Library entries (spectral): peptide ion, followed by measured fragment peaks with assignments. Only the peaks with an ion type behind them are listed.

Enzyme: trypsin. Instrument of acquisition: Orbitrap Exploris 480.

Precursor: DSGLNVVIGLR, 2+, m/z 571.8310
143.118 5 internal-GL-CO
158.092 1 y1-NH3
171.113 3 internal-GL
175.071 7 a2
175.119 7 y1
185.056 10 b2-H2O
186.124 3 internal-NV-CO
203.066 4 b2
214.119 2 internal-NV
228.135 2 internal-LN
242.077 27 b3-H2O
260.088 13 b3
285.156 4 internal-GLN
288.204 1 y2
313.187 3 internal-NVV
327.202 1 internal-LNV
328.198 3 y3-NH3
345.178 5 a4
345.224 16 y3
355.161 1 b4-H2O
372.188 1 internal-SGLN
373.172 4 b4
384.225 1 internal-GLNV
441.282 3 y4-NH3
458.308 29 y4
470.187 6 b5-NH3
487.215 3 b5
540.353 2 y5-NH3
557.377 68 y5
558.288 1 a6
568.273 2 b6-H2O
569.257 3 b6-NH3
586.283 5 b6
656.445 36 y6
753.461 7 y7-NH3
770.488 100 y7
883.572 10 y8
923.569 3 y9-NH3
940.593 23 y9
ID confidence: 99%

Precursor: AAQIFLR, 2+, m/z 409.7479
115.087 37 a2
120.081 18 Imm-F
143.081 22 b2
158.092 3 y1-NH3
175.119 29 y1
200.103 9 internal-AQ
214.155 6 internal-QI-CO
233.165 6 internal-IF-CO
242.150 2 internal-QI
261.160 5 internal-IF
271.140 12 b3
271.177 9 y2-NH3
288.203 16 y2
418.244 7 y3-NH3
435.271 69 y3
548.355 100 y4
659.387 49 y5-NH3
676.414 76 y5
730.424 3 y6-NH3
747.451 15 y6
ID confidence: 99%

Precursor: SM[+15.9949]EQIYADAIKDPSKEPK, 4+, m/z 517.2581
129.102 65 y1-H2O
130.086 11 y1-NH3
136.076 100 Imm-Y
147.113 28 y1
171.076 10 b2-CH4SO
187.108 28 y3^2+
226.155 11 y2-H2O
235.075 19 b2
244.166 53 y2
258.109 16 internal-ADA
355.198 10 y3-H2O
442.231 15 internal-PSKE
492.175 33 b4
588.332 10 y5
605.260 30 b5
611.316 20 y16^3+
685.389 96 y6
800.416 17 y7
928.511 37 y8
1112.630 23 y10
1227.650 45 y11
1298.694 67 y12
1461.757 40 y13
ID confidence: 99%

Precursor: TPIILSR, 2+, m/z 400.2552
112.087 2 Imm-R-NH3
171.113 19 a2
175.119 21 y1
183.149 27 internal-PI-CO
199.108 10 b2
199.180 3 internal-II-CO
211.144 13 internal-PI
227.176 4 internal-II
245.125 3 y2-NH3
262.151 5 y2
312.192 6 b3
324.228 2 internal-PII
358.208 3 y3-NH3
375.235 27 y3
391.250 2 p-H2O^2+
470.308 2 y4-H2O
488.319 100 y4
583.387 2 y5-H2O
601.403 84 y5
698.455 59 y6
ID confidence: 99%